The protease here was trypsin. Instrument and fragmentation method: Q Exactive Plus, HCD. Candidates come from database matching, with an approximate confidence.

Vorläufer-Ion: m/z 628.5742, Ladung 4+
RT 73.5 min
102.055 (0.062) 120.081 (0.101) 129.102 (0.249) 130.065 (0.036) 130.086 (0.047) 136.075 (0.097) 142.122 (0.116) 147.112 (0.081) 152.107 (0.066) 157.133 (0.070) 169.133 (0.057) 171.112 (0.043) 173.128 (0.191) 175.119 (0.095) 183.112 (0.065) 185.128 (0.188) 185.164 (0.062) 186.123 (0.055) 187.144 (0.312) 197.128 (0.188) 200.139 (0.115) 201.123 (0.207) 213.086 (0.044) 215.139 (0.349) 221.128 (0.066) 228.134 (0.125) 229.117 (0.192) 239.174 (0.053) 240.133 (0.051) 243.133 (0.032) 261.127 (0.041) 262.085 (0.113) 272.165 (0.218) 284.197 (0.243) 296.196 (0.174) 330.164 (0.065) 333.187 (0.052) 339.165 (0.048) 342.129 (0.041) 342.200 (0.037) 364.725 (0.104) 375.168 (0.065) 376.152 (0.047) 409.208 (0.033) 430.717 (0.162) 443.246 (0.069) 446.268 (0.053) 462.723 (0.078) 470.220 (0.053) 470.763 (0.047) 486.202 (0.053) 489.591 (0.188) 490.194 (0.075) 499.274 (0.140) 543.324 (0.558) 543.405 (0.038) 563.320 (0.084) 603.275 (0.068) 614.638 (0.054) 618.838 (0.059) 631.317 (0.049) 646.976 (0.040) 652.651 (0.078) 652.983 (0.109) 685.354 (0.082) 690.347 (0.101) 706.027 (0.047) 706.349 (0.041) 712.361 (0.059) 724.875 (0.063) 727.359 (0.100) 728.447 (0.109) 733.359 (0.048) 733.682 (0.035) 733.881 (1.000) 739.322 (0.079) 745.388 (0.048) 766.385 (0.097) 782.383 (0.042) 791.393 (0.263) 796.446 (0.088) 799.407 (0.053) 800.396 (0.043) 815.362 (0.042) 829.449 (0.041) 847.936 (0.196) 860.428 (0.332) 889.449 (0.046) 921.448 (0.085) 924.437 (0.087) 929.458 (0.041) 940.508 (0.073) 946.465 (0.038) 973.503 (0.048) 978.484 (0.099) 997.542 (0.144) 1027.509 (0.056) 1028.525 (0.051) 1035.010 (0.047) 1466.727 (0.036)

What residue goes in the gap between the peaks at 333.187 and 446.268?
Observed 113.081, residue mass 113.084, matched to leucine or isoleucine (L/I).

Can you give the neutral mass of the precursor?
The expression (m/z − 1.00728) × 4 evaluates to 2510.268 Da.

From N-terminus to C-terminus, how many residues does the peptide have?
Residues: 23.

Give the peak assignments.
102.055 is E immonium, 157.133 is int(LA-28), 173.128 is int(TV-28), 175.119 is y1, 183.112 is int(TV-18), 185.128 is int(LA), 186.123 is int(KG), 187.144 is a2, 197.128 is b2-18, 200.139 is int(LN-28), 201.123 is int(TV), 213.086 is int(DP), 215.139 is b2, 228.134 is int(LN), 229.117 is int(VE), 243.133 is int(EL), 261.127 is int(M[+15.9949]L), 262.085 is int(NM[+15.9949]), 272.165 is y5(2+), 296.196 is b3-18, 330.164 is int(TVE), 333.187 is y3, 342.129 is int(PDE), 342.200 is int(VEL), 364.725 is y7(2+), 375.168 is int(LNM[+15.9949]), 376.152 is int(M[+15.9949]LD), 443.246 is b4, 446.268 is y4, 470.220 is int(PDEK), 470.763 is y9(2+), 489.591 is y14(3+), 490.194 is int(NM[+15.9949]LD), 499.274 is y10(2+), 543.324 is y5, 563.320 is y11(2+), 614.638 is y17(3+), 618.838 is y12-18(2+), 652.651 is y18(3+), 652.983 is y18(3+)+i, 685.354 is y13(2+), 690.347 is y19(3+), 724.875 is y14-18(2+), 728.447 is y7, 733.359 is y20(3+), 733.881 is y14(2+), 766.385 is y21(3+), 782.383 is y15-18(2+), 791.393 is y15(2+), 799.407 is b7-18, 847.936 is y16(2+), 889.449 is y17-64(2+), 921.448 is y17(2+), 940.508 is y9, 978.484 is y18(2+), 997.542 is y10, 1027.509 is b9-18, 1035.010 is y19(2+)

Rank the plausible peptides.
#1 LTVELNM[+15.9949]LDPDEKGPDGKPLASR (almost certain)

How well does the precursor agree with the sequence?
The computed m/z is 628.5744; the error is therefore -0.4 ppm.

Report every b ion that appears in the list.
b2 and b4.